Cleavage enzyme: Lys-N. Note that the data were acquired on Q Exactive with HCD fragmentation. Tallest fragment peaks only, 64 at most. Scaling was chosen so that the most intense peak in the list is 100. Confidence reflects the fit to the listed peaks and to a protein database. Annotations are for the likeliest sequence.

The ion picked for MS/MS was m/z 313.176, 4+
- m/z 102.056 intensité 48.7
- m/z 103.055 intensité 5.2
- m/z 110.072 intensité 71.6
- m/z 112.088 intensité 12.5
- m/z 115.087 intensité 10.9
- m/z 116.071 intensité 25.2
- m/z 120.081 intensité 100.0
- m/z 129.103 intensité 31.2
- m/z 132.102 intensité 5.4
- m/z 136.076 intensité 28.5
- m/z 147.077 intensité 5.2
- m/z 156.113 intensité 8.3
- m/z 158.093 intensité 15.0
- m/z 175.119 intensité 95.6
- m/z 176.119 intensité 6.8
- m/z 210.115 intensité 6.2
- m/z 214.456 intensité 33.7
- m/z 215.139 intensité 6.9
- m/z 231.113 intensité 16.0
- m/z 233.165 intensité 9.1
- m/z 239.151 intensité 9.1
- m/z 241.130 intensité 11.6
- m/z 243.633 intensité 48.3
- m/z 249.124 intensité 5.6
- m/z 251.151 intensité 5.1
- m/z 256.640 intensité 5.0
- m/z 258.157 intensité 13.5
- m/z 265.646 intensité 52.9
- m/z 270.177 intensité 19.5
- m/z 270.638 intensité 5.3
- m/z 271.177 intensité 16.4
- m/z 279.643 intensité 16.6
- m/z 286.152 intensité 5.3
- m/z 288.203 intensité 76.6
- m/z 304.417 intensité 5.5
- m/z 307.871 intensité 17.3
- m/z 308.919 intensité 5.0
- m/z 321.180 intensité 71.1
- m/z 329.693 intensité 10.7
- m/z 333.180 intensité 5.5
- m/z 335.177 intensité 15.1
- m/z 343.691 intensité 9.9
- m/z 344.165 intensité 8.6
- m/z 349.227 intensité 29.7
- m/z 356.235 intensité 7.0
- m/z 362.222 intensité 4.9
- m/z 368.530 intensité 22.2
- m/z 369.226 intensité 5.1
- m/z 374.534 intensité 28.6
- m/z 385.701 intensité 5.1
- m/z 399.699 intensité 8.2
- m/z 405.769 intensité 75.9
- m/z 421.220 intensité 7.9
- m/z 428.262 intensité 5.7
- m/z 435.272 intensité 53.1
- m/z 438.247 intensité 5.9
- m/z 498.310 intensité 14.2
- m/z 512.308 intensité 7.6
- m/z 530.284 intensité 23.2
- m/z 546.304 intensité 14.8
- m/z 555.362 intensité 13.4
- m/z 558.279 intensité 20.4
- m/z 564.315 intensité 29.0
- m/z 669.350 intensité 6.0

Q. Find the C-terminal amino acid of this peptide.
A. R, that is, arginine.

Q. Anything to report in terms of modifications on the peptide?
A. Modifications to report: none.

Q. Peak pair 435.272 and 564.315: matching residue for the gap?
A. The difference is 129.043, which corresponds to glutamate (E), residue mass 129.043.

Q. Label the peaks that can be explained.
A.
mz,ion
175.119,y1
288.203,y2
435.272,y3
564.315,y4
374.534,y8+++
343.691,b5++
158.093,y1-NH3
271.177,y2-NH3
546.304,y4-H2O
369.226,b3-NH3
669.350,b5-NH3
335.177,b5-NH3++
399.699,b6-NH3++
308.919,p-NH3++++
258.157,internal TR
421.220,internal TRY
558.279,internal TRYH
102.056,immonium E
110.072,immonium H
112.088,immonium R-NH3
120.081,immonium F
136.076,immonium Y

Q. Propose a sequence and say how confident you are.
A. KTRYHEFLR (99%)